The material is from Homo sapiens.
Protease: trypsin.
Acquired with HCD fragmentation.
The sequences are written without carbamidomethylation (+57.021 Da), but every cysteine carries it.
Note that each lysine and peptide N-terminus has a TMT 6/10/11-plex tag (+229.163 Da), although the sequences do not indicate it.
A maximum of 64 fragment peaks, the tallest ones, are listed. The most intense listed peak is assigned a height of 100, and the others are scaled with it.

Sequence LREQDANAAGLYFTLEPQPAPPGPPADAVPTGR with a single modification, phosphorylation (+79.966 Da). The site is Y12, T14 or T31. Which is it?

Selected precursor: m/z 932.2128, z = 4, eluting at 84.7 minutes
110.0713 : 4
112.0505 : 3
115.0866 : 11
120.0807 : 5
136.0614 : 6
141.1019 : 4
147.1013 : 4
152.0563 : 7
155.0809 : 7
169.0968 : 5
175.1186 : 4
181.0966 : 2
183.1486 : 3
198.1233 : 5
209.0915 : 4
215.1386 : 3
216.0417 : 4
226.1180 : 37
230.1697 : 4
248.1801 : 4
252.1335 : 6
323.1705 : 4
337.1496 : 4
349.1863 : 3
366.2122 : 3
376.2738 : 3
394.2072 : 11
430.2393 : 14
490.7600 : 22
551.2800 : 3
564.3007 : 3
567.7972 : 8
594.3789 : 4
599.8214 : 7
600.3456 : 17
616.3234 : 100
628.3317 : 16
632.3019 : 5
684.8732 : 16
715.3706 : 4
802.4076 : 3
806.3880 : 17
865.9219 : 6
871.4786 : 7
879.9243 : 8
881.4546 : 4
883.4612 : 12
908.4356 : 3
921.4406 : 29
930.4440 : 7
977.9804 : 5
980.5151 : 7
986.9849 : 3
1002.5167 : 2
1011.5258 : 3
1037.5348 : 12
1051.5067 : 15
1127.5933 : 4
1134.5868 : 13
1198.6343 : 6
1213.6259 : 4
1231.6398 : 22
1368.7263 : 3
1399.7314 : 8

Judged by b12^2 at 806.3880 and b13^2 at 879.9243, the fit is to Y12 and not to T14. y10^2 at 490.7600, y13^2 at 616.3234 and y13 at 1231.6398 will fit Y12 but will not fit T31. The location is Y12: LREQDANAAGLY[Phospho]FTLEPQPAPPGPPADAVPTGR.

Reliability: 0.98
Matched peaks:
175.1186: y1
430.2393: y4
600.3456: y6
715.3706: y7
883.4612: y9
980.5151: y10
490.7600: y10^2
1037.5348: y11
1134.5868: y12
567.7972: y12^2
1231.6398: y13
616.3234: y13^2
1399.7314: y15
871.4786: b5
1127.5933: b8
564.3007: b8^2
1198.6343: b9
599.8214: b9^2
628.3317: b10^2
684.8732: b11^2
806.3880: b12^2
879.9243: b13^2
930.4440: b14^2
986.9849: b15^2
1051.5067: b16^2
349.1863: y7-H2O^2
1213.6259: y13-H2O
921.4406: b14-H2O^2
977.9804: b15-H2O^2
141.1019: int(PA-CO)
155.0809: int(PG)
169.0968: int(PA)
198.1233: int(PQ-CO)
215.1386: int(TL)
226.1180: int(PQ)
252.1335: int(PPG)
323.1705: int(PQP)
394.2072: int(PQPA)
551.2800: int(PPADAV)
120.0807: Imm-F
216.0417: Imm-Y(ph)
230.1697: cleaved tag